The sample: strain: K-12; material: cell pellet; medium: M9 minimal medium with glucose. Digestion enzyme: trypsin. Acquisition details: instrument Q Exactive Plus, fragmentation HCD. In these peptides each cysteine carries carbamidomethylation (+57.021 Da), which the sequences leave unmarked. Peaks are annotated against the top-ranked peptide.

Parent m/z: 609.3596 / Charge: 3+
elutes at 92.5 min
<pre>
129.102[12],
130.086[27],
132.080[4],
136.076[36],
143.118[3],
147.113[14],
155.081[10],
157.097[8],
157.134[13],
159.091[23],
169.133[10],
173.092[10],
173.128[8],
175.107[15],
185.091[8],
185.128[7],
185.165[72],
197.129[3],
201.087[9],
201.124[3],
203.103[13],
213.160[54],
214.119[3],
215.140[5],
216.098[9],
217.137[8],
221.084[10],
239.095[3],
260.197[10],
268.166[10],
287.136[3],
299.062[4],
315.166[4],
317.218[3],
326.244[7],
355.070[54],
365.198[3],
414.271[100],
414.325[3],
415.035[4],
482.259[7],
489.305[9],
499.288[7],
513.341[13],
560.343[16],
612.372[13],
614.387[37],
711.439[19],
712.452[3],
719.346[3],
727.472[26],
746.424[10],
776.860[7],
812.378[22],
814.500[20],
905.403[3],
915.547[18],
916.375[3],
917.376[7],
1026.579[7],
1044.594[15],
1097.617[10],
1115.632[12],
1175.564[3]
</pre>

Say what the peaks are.
y4 (414.271), a2 (185.165), b2 (213.160), y6 (614.387), y1-NH3 (130.086), y7 (727.472), y8 (814.500), b7 (711.439), y9 (915.547), y10 (1044.594), y1 (147.113), internal-LA-CO (157.134), y5 (513.341), b6 (612.372), y1-H2O (129.102), y11 (1115.632), internal-VP-CO (169.133), y2 (260.197), y11-H2O (1097.617), internal-PGI (268.166), internal-PG (155.081), internal-AT (173.092), internal-AE (201.087), internal-TN (216.098), internal-SL-CO (173.128), y10-H2O (1026.579), internal-LA (185.128), b3 (326.244), internal-LT (215.140), internal-TNV (315.166), internal-SL (201.124), internal-ATN (287.136), internal-NV (214.119), y3 (317.218), internal-VP (197.129)

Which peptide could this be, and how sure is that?
IVLATNVAETSLTVPGIK
Confidence: high, 99%

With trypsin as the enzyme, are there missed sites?
No site was missed.

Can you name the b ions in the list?
b2, b3, b6 and b7.

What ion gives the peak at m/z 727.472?
The ion y7 accounts for m/z 727.472: the last 7 residues (LTVPGIK), charge 1+.